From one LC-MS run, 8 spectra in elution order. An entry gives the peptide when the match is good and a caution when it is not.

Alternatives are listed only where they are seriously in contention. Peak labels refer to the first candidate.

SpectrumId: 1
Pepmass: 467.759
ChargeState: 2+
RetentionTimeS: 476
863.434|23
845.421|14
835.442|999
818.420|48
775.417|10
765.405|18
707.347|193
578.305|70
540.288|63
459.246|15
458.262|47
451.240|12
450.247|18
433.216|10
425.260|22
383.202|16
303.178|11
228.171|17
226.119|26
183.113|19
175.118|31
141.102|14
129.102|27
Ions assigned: no ion series assigned
Interpretation: not identified

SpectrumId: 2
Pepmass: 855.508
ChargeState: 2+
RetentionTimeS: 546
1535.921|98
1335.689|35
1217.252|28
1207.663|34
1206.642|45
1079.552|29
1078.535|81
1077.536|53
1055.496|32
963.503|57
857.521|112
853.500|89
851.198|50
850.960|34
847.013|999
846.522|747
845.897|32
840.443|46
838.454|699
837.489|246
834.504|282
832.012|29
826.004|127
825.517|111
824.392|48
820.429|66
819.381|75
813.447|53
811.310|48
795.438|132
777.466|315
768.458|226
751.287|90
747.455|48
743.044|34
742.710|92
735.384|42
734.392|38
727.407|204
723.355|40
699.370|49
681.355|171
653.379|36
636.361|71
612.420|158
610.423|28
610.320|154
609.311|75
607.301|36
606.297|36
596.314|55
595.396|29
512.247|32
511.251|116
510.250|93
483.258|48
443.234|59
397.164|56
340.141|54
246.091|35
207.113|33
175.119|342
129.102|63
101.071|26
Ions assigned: no ion series assigned
Interpretation: unidentified

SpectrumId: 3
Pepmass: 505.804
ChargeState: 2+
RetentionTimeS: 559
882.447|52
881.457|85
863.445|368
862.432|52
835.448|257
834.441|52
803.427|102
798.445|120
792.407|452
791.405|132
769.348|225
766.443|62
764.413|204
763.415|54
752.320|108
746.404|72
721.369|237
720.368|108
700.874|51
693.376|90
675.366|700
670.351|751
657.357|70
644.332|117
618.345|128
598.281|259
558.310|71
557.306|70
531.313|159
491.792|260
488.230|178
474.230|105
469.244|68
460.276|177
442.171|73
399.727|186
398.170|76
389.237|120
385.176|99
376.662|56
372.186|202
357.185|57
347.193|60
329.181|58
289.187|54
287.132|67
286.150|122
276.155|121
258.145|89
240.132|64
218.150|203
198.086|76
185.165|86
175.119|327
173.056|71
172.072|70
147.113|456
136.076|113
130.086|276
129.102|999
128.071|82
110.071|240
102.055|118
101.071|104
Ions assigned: y1 +R at 175.119 | y4 +PSD at 474.230 | y6 +PV at 670.351 | y7 +K at 798.445 | y7²⁺ at 399.727 | a2 at 185.165
Interpretation: LVKPVPSDR
Estimated probability: 65%
Probable co-eluting peptide: KQDPENGAGSAALEK (3+), giving y1 at 147.113 | y2 at 276.155 | b3 at 372.186 | y3 at 389.237 | y4 at 460.276 | y5 at 531.313 | b5 at 598.281 | y6 at 618.345 | y7 at 675.366 | y8 at 746.404 | b7 at 769.348 | y9 at 803.427

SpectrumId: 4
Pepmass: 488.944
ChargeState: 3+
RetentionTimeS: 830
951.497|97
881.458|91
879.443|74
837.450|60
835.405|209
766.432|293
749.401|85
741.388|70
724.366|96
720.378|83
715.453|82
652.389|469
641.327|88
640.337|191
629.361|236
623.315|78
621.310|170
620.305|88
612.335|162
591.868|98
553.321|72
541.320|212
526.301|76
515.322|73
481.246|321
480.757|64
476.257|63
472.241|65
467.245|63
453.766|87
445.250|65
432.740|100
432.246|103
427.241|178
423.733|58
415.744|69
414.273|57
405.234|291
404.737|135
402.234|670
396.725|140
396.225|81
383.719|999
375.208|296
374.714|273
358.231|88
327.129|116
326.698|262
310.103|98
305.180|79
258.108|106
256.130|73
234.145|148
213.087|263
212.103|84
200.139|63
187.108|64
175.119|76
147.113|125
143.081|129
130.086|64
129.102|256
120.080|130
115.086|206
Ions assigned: y1 +K at 147.113 | b7 at 724.366 | b8 +L at 837.450 | y1-H2O at 129.102 | y1-NH3 at 130.086 | b3-H2O²⁺ at 143.081
Interpretation: SKSNHGILPK(+42.01)DVK
Estimated probability: 40%

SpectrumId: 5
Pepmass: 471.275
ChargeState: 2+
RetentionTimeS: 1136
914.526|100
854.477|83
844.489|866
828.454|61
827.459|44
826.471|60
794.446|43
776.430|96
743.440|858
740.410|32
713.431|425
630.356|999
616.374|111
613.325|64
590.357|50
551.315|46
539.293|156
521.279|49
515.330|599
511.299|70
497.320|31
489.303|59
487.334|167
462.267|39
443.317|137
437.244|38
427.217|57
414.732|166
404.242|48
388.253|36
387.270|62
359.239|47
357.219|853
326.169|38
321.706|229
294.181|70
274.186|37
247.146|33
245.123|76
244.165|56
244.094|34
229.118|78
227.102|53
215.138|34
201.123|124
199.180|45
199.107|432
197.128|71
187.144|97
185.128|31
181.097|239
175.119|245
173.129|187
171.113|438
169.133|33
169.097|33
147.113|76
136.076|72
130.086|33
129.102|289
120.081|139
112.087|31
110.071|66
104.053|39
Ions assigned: y1 +R at 175.119 | y4 +K(+42.01)GL at 515.330 | y5 +T at 616.374 | y6 +P at 713.431 | y6²⁺ at 357.219 | b2 +DL at 229.118 | b3 +P at 326.169 | b4 +T at 427.217 | y4-H2O at 497.320 | a2 at 201.123 | precursor-H2O²⁺ at 462.267 | imm. R-NH3 at 112.087
Interpretation: DLPTK(+42.01)GLR
Estimated probability: 45%

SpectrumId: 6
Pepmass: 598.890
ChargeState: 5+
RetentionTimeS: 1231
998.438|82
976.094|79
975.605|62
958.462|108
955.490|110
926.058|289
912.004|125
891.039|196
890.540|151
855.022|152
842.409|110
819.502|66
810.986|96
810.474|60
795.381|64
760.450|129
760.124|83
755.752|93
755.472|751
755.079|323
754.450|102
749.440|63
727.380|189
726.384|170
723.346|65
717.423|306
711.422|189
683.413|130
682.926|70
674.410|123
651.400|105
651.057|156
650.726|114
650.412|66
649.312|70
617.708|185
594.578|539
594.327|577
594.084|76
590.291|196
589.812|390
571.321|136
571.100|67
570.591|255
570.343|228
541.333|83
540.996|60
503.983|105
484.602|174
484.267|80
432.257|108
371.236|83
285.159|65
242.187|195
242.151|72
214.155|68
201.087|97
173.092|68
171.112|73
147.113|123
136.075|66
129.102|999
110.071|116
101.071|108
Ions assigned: no ion series assigned
Interpretation: no confident match

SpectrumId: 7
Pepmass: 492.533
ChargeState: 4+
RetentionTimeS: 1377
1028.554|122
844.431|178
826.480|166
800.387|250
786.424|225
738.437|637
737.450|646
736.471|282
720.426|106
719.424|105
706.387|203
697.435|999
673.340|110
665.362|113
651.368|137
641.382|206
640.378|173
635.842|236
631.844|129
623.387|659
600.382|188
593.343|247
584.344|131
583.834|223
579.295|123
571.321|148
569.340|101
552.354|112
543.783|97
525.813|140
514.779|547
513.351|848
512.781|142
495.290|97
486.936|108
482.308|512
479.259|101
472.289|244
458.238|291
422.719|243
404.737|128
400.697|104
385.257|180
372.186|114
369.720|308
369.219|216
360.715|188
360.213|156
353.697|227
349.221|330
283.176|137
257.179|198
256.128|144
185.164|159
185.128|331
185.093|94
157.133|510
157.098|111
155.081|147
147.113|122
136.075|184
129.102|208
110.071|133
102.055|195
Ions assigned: y3 +PIR at 385.257 | y4 +S at 472.289 | y5 +P at 569.340 | imm. E at 102.055 | imm. H at 110.071
Interpretation: KLALVHDHIEIEPSPIR
Estimated probability: 25%
Probable co-eluting peptide: KPVVGAAIPGTPLPR (3+), giving y4 at 482.308 | b6 at 552.354 | b7 at 623.387 | y6 at 640.378 | b8 at 736.471

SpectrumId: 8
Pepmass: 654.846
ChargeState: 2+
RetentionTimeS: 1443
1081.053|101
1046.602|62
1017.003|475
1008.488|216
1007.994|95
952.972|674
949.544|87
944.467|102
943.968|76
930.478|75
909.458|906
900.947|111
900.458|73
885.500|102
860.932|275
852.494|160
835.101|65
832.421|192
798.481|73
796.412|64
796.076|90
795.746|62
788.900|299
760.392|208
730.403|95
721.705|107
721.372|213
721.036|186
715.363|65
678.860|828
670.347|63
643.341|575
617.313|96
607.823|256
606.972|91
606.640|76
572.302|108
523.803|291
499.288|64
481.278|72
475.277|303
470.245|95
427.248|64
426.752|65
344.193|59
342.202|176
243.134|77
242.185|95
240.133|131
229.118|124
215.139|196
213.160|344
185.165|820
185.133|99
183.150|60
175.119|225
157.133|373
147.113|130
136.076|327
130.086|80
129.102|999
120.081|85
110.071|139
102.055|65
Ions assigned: no ion series assigned
Interpretation: no confident match

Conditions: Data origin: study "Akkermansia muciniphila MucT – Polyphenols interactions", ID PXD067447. The material is from Akkermansia muciniphila ATCC BAA-835. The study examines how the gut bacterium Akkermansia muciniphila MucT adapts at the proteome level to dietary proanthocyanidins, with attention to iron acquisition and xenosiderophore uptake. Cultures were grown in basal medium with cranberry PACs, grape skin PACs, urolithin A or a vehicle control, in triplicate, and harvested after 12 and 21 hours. Sample conditions: strain: MucT (ATCC BAA-835); material: cells; medium: basal medium; treatment: vehicle control; time: 21 h. Enzyme used for proteolysis: trypsin. Fragmentation was carried out by HCD, with Orbitrap Exploris 480 as the instrument.